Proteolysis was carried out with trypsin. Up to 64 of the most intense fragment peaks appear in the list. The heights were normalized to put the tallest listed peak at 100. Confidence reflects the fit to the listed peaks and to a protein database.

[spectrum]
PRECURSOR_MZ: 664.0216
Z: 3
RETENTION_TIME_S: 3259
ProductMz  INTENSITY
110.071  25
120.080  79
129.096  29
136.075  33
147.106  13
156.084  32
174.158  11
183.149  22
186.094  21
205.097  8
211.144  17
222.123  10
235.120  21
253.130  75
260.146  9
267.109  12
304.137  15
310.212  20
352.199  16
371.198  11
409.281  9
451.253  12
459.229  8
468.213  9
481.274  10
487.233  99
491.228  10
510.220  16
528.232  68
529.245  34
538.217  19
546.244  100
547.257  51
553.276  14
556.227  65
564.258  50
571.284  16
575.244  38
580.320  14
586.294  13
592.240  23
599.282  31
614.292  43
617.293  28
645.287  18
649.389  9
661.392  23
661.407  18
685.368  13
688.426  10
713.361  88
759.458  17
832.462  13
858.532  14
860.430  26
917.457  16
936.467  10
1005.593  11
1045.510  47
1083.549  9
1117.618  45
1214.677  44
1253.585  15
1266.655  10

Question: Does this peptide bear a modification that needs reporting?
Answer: Nope.

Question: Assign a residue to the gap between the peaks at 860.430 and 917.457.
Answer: Peak-to-peak difference 57.027; matches glycine (G), residue mass 57.021.

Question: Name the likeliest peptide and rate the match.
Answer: HEIAYVFGQIGNPIVVPH (secure)

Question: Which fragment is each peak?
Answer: 713.361 = b6, 120.080 = immonium F, 253.130 = y2, 1045.510 = b9, 614.292 = b5, 136.075 = immonium Y, 860.430 = b7, 110.071 = immonium H, 235.120 = y2-H2O, 310.212 = PIV internal, 661.407 = y6, 352.199 = y3, 917.457 = b8, 571.284 = b10-NH3++, 685.368 = a6, 832.462 = y8, 586.294 = a5, 267.109 = b2, 409.281 = PIVV internal, 459.229 = b8++

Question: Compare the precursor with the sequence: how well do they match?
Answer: Theory gives m/z 664.0230; the error is then -2.1 ppm.

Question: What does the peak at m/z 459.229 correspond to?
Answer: It is b8++ at m/z 459.229: the first 8 residues (HEIAYVFG), charge 2+.

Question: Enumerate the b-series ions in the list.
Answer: b2, b5, b6, b7, b8 and b9.